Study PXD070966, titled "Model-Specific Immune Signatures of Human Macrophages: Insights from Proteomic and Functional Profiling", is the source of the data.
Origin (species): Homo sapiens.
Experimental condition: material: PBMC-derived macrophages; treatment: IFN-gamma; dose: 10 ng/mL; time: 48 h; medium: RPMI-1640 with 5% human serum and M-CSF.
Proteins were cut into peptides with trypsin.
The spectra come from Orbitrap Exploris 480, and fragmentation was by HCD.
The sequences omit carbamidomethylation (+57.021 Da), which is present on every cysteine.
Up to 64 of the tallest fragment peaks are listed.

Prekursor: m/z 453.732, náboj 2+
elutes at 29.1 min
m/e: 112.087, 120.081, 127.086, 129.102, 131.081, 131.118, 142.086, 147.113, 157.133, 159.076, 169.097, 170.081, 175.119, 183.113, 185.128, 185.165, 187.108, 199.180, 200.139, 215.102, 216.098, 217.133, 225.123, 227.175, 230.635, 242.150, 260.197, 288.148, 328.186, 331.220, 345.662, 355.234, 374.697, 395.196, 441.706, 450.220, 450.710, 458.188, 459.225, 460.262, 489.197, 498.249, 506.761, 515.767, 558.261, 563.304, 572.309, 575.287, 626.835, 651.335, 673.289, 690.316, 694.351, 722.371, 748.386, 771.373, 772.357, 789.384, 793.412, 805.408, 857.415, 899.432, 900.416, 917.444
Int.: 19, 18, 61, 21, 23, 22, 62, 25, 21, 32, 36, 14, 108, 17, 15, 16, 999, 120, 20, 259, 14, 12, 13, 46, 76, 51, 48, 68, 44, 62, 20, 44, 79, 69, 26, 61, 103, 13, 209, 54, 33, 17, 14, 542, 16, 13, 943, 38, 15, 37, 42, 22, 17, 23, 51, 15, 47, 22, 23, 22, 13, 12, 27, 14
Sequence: TGPFEDLK (fairly confident)
Calculated mass: 905.4494 Da; Explained intensity: 7%; Cleavages seen: 5 of 7; Observed mass: 905.449 Da
Fragment matches: 147.113 y1; 260.197 y2; 651.335 y5; 748.386 y6; 374.697 y6 2+; 805.408 y7; 159.076 b2; 129.102 y1-H2O; 131.081 a2; 120.081 immonium F
Probable second peptide in the scan: DVLLQVDDERR (3+, m/z 453.24): 175.119 y1; 215.102 b2; 328.186 b3; 331.220 y2; 460.262 y3; 575.287 y4; 690.316 y5; 789.384 y6; 917.444 y7